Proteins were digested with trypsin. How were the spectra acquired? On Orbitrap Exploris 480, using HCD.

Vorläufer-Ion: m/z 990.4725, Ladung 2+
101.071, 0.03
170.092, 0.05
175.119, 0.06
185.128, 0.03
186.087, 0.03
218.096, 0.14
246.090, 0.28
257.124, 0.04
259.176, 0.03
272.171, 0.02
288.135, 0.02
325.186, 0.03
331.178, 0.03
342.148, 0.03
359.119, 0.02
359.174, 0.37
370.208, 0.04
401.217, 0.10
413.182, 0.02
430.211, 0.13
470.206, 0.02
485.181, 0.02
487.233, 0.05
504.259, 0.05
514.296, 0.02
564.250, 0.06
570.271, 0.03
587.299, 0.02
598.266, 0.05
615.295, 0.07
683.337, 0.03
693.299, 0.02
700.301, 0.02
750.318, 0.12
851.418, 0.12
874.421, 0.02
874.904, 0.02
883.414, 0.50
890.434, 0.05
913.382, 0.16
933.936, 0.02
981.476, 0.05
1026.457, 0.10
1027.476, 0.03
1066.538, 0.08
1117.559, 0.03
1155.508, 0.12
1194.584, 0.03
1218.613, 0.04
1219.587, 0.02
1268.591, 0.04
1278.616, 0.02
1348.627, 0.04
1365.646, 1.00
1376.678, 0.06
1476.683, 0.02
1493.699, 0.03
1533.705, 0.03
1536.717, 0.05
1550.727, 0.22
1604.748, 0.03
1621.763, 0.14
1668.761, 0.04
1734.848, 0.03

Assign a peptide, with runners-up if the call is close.
NMLAGQPIEIYGEGNMSR (0.99)

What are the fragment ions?
1365.646 (y12), 359.174 (b3), 246.090 (b2), 1550.727 (y14), 913.382 (y8), 218.096 (a2), 1621.763 (y15), 430.211 (b4), 750.318 (y7), 1155.508 (y10), 1026.457 (y9), 615.295 (b6), 175.119 (y1), 564.250 (y5), 598.266 (b6-NH3), 487.233 (b5), 257.124 (int. AGQ), 370.208 (int. LAGQ), 1268.591 (y11), 1348.627 (y12-NH3), 1493.699 (y13), 331.178 (a3), 1604.748 (y15-NH3), 185.128 (int. LA), 101.071 (Imm-Q), 342.148 (b3-NH3), 1533.705 (y14-NH3), 186.087 (int. GQ), 1734.848 (y16), 1476.683 (y13-NH3), 413.182 (b4-NH3), 470.206 (b5-NH3), 693.299 (y6), 587.299 (a6)
Looks chimeric with: EWQC(cam)GTTQVDFNLPER [z=2] - 401.217 (y3), 514.296 (y4), 890.434 (y7), 1117.559 (y9), 1218.613 (y10), 1376.678 (y12), 1536.717 (y13)